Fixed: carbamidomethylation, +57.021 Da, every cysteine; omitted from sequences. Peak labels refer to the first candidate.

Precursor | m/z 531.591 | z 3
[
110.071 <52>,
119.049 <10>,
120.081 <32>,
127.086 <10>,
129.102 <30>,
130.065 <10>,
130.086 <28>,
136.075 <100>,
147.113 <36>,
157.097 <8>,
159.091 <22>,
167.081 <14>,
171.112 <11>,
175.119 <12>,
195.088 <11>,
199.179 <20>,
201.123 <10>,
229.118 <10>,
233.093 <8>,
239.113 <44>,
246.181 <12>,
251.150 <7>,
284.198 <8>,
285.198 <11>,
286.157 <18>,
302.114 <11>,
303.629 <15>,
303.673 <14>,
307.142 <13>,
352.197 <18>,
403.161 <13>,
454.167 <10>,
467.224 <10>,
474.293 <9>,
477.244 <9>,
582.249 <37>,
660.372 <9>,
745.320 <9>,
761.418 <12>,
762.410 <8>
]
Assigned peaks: {"y_1": 147.113, "y_2": 246.181, "y_4": 474.293, "y_5": 660.372, "y_6": 761.418, "b_2": 239.113, "b_3": 352.197, "b_4": 467.224, "b_5": 582.249, "b_6": 745.320, "y_1-H2O": 129.102, "y_1-NH3": 130.086, "int(ID-CO)": 201.123, "int(ID)": 229.118, "int(HI)": 251.150, "int(WD)": 302.114, "int(TWD)": 403.161, "H immonium": 110.071, "Y immonium": 136.075, "W immonium": 159.091}
Shortlist:
1. THIDDYSTWDIVK [99%]
Theoretical neutral mass: 1591.7518 Da; Matched intensity: 66%; Bond coverage: 10 of 12; Taxon: Homo sapiens; Neutral mass: 1591.751 Da; Order not shown by the fragments: T1-H2, D10-I11

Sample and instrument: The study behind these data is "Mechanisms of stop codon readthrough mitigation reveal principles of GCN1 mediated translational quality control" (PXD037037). Species listed for the study: Caenorhabditis elegans and Homo sapiens. Protease for the digest: trypsin. Peptides were fragmented with HCD and the spectra were recorded on Q Exactive HF.